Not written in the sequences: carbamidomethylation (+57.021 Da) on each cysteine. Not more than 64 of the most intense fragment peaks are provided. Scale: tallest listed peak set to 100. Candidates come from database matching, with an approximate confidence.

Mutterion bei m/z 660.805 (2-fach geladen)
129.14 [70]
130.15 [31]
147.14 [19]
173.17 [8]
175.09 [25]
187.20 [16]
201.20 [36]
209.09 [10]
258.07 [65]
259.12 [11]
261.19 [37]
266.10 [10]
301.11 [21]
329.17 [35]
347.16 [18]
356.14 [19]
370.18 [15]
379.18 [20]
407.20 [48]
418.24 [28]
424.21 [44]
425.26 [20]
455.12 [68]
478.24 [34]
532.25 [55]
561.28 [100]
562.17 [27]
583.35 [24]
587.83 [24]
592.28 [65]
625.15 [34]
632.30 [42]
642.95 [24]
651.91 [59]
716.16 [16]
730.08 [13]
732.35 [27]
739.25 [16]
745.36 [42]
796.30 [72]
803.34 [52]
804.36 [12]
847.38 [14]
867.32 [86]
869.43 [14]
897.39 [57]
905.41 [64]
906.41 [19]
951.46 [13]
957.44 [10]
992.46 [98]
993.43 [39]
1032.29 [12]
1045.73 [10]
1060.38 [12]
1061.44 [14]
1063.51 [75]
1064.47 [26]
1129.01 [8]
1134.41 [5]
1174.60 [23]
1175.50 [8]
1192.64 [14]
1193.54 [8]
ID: AGEASCLAHYNK [0.99]
Modified residues: only the fixed ones
Formula: C55H85N17O19S
Calculated mass: 1319.5928 Da
Matched intensity: 59%
Bond coverage: 11 of 11
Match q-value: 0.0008
Species: Danio rerio
Measured neutral mass: 1319.595 Da
Termini: one end was not made by the enzyme
Stretches of unproven order: none
Assignments:
ion	m/z
y4	561.28
y8	992.46
y9	1063.51
b2 or y1-H2O	129.14
b3	258.07
y7	905.41
precursor-H2O²⁺	651.91
b9	897.39
y9²⁺	532.25
y3-NH3	407.20
y3	424.21
y6	745.36
y5	632.30
y8 13C	993.43
y2	261.19
b4	329.17
y11²⁺	625.15
a8	732.35
y4 13C	562.17
y9 13C	1064.47
b11²⁺ or y10-H2O²⁺	587.83
b11 or y10-H2O	1174.60
a4	301.11
y7 13C	906.41
y1	147.14
y10	1192.64
a9	869.43
b10	1060.38
y10 13C	1193.54

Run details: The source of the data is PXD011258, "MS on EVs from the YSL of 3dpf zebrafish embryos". organism=Danio rerio. Recorded for this sample: material: extracellular vesicles. enzyme=trypsin. Data were collected with HCD fragmentation on LTQ Orbitrap. Fragment m/z values are accurate only to about 0.5.